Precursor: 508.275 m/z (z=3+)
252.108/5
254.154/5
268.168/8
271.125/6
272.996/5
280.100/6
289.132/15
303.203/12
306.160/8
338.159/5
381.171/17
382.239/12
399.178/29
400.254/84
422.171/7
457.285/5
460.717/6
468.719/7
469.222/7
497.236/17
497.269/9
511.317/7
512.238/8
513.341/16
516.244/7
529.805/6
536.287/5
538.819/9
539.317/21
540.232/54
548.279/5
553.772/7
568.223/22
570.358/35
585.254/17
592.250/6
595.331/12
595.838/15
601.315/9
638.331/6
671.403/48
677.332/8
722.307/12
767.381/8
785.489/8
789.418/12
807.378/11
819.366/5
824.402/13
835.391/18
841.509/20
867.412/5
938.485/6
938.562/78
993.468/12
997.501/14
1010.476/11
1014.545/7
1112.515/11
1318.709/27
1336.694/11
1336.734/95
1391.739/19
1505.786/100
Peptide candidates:
- WFNHPGLTGLPVGK (confidence 99%)
Molecular formula: C73H107N19O17; Theoretical neutral mass: 1521.8092 Da; Share of listed intensity explained: 58%; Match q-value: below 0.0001; From protein: Redoxin domain protein (Amuc_0260, B2UMF4); Taxon: Akkermansia muciniphila
Peak annotations: 303.203 -> y3, 400.254 -> y4, 513.341 -> y5, 570.358 -> y6, 671.403 -> y7, 841.509 -> y9, 938.562 -> y10, 595.331 -> y12++, 1336.734 -> y13, 585.254 -> b4, 1010.476 -> b9, 529.805 -> y11-NH3++, 1318.709 -> y13-H2O, 568.223 -> b4-NH3, 722.307 -> b6-NH3, 835.391 -> b7-NH3, 468.719 -> b8-NH3++, 993.468 -> b9-NH3, 497.236 -> b9-NH3++, 553.772 -> b10-NH3++, 306.160 -> a2, 252.108 -> int. NH, 399.178 -> int. FNH, 539.317 -> int. PGLTGL, 469.222 -> b8-NH3++ 13C, 595.838 -> y12++ 13C

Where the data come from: The sample was obtained from Akkermansia muciniphila ATCC BAA-835. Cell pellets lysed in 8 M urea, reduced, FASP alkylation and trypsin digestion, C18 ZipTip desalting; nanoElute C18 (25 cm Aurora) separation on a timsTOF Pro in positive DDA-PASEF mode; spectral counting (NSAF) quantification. The sample: strain: ATCC BAA-835; treatment: monoculture; medium: BHI base medium; material: cell pellet; time: 24 h. The sample was digested using trypsin. For these measurements the instrument was timsTOF Pro.